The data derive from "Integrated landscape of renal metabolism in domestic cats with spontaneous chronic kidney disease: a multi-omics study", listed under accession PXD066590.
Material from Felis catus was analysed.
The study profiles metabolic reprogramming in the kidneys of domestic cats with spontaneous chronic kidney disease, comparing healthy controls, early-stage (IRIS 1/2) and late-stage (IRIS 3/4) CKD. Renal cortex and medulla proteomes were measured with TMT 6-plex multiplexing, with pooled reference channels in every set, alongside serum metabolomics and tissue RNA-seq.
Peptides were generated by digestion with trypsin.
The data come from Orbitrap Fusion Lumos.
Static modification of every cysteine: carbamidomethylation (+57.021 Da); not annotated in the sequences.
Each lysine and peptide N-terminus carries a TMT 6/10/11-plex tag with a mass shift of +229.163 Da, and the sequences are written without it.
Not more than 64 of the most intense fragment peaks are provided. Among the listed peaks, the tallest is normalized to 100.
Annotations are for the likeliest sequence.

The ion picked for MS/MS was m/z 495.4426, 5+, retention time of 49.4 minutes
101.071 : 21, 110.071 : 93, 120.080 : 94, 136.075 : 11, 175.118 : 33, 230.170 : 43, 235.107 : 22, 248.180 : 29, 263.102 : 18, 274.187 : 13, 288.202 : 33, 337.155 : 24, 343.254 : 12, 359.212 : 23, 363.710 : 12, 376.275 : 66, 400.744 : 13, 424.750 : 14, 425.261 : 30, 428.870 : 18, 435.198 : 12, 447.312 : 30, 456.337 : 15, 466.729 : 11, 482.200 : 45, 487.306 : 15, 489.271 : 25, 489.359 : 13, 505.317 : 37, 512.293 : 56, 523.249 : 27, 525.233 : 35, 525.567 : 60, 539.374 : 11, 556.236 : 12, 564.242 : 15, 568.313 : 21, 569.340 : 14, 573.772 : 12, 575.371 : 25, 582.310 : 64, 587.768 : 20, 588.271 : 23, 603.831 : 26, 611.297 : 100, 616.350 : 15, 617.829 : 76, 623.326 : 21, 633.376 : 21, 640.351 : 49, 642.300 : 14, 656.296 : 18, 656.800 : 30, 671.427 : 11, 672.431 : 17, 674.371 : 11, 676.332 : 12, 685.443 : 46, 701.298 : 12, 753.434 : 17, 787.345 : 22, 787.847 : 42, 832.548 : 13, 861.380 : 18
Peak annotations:
- imm. Q, 101.071
- imm. H, 110.071
- imm. F, 120.080
- imm. Y, 136.075
- y(1), 175.118
- cleaved tag, 230.170
- y(2), 288.202
- b(1), 359.212
- y(3), 425.261
- DYR internal, 435.198
- y(4), 512.293
- b(6)(2+), 523.249
- b(10)(3+), 525.233
- b(10)(3+) 13C, 525.567
- YRDE internal, 564.242
- b(7)(2+), 587.768
- b(7)(2+) 13C, 588.271
- b(3), 611.297
- y(5)-NH3, 623.326
- y(5), 640.351
- b(8)(2+), 656.296
- y(6), 753.434
- b(10)(2+), 787.345
Call: EHDYRDEHFDFIQSHIR
Probability correct: 65%
Not ruled out: EHDYRDEHFDFIQSHLR - 35%